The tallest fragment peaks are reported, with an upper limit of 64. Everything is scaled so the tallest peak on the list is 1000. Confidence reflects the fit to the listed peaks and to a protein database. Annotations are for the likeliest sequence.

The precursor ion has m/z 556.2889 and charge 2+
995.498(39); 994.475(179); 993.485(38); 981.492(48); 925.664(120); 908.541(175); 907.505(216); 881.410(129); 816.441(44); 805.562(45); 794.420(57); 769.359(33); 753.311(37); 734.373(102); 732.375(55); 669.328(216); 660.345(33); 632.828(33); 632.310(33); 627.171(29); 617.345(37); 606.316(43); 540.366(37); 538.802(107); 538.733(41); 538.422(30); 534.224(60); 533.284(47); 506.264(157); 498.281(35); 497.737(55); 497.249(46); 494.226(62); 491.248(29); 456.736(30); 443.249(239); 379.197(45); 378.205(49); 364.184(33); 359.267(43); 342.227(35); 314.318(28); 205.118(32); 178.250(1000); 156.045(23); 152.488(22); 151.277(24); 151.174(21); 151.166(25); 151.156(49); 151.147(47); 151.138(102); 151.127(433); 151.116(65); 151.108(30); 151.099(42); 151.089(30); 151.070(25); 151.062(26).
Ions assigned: 378.205: y3; 506.264: y4; 669.328: y5; 443.249: b4; 606.316: b5; 734.373: b6; 881.410: b7
Best hit: SLLEYQM(+15.99)LV
Match probability: 99%
Theoretical neutral mass: 1110.5631 Da
Matched intensity: 19%
Bond coverage: 4 of 8
Source protein: Nucleoporin NUP188 (NUP188, Q5SRE5)
Protein positions: 1096-1104
Species: Homo sapiens
Observed mass: 1110.563 Da
Order taken from the database: S1-E4, L8-V9

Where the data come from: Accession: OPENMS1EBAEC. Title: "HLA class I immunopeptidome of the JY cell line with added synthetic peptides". organism=Homo sapiens. Sample details: strain: JY cell line. The peptides went into the measurement without being digested by a protease. The technique used to fragment the peptides was CID.